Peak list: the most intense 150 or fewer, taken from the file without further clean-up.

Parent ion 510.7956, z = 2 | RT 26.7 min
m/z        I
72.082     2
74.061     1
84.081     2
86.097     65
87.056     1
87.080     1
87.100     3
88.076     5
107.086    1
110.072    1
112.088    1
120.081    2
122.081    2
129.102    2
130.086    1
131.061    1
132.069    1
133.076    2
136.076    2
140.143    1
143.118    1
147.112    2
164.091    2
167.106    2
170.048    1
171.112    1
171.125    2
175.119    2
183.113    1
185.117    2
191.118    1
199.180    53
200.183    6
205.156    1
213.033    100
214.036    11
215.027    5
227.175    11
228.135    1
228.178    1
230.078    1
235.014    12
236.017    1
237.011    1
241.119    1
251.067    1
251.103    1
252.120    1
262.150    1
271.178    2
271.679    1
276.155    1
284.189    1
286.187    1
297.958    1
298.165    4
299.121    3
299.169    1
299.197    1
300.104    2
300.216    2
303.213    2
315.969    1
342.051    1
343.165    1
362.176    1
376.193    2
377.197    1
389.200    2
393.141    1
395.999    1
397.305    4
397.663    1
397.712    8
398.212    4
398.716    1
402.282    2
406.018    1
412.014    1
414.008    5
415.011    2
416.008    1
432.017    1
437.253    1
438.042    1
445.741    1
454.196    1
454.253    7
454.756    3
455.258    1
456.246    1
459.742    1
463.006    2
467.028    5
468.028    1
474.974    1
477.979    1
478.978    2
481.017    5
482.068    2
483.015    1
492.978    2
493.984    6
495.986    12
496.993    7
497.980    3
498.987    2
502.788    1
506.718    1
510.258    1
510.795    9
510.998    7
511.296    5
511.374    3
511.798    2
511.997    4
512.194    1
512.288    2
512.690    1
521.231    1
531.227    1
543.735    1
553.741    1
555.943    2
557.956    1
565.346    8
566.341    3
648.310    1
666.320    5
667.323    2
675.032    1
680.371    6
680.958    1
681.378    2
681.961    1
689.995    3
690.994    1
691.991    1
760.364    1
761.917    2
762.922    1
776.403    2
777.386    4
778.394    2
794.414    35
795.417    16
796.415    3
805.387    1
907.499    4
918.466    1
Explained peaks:
147.112 → y(1) +K
303.213 → y(2) +R
402.282 → y(3) +V
565.346 → y(4) +Y
680.371 → y(5) +D
794.414 → y(6) +N
397.712 → y(6)^2
907.499 → y(7) +I
454.253 → y(7)^2
227.175 → b(2) +LI
456.246 → b(4) +ND
129.102 → y(1)-H2O
130.086 → y(1)-NH3
286.187 → y(2)-NH3
776.403 → y(6)-H2O
777.386 → y(6)-NH3
389.200 → y(6)-NH3^2
445.741 → y(7)-NH3^2
199.180 → a(2)
510.795 → p^2
228.135 → IN internal
230.078 → ND internal
393.141 → NDY internal
72.082 → V immonium
84.081 → K-NH3 immonium
86.097 → L/I immonium
87.056 → N immonium
112.088 → R-NH3 immonium
136.076 → Y immonium
87.100 → L/I immonium iso1
200.183 → a(2) iso1
228.178 → b(2) iso1
398.212 → y(6)^2 iso1
398.716 → y(6)^2 iso2
454.756 → y(7)^2 iso1
455.258 → y(7)^2 iso2
511.296 → p^2 iso1
511.798 → p^2 iso2
681.378 → y(5) iso1
778.394 → y(6)-NH3 iso1
795.417 → y(6) iso1
796.415 → y(6) iso2
Candidate sequences:
#1 LINDYVRK	0.99
Mass error: +0.3 ppm
Intensity explained: 48%
Observed mass: 1019.577 Da

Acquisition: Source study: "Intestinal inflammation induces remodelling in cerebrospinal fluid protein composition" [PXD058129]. Source species: Mus musculus. Recorded for this sample: material: cerebrospinal fluid; extract: ENRICH-iST bead enrichment. Digestion enzyme: trypsin. These spectra were measured on Q Exactive.